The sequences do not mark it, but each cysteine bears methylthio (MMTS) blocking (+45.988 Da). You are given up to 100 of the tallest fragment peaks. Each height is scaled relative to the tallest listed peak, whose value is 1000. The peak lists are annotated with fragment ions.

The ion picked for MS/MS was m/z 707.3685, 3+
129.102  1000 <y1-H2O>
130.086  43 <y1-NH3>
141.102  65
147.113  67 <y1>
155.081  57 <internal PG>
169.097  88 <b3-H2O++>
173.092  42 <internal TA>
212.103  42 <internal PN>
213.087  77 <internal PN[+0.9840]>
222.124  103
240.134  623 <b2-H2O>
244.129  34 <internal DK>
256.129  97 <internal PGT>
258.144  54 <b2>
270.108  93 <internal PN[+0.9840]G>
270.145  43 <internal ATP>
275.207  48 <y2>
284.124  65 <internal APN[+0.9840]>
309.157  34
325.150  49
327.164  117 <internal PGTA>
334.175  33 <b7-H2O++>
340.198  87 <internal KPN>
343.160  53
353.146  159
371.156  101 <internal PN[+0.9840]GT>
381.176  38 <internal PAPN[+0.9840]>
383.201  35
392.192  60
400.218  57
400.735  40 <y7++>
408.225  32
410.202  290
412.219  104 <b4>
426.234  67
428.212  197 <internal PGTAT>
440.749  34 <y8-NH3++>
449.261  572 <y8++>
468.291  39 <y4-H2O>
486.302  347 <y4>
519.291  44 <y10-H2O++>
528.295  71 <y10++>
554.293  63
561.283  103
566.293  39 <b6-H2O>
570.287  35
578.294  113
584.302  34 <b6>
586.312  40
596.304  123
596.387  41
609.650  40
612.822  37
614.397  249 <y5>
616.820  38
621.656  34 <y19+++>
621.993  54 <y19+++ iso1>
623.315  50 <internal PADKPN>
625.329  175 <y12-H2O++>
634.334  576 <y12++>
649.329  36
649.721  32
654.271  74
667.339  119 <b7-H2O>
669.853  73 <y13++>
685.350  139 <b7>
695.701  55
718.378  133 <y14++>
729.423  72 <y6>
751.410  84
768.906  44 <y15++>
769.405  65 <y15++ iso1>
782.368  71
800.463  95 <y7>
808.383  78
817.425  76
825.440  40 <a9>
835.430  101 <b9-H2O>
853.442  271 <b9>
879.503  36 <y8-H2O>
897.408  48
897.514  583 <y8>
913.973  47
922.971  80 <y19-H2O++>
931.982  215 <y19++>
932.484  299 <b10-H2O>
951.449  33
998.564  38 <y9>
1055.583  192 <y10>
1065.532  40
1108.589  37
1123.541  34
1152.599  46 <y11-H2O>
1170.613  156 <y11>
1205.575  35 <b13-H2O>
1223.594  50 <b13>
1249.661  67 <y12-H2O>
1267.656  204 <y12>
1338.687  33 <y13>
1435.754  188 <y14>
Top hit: EKPGTATPAPN[+0.9840]GTPADKPNKK (0.99)
Molecular formula: C91H150N26O32
Precursor mass error: -3.4 ppm
Bonds covered: 16 of 20
Residues the ladder does not order: E1-K2, P3-G4, T5-A6, P18-N19

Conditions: In terms of species, the sample is from Marchantia polymorpha. Cleavage enzyme: trypsin. Recorded with HCD fragmentation (instrument: Orbitrap Exploris 480).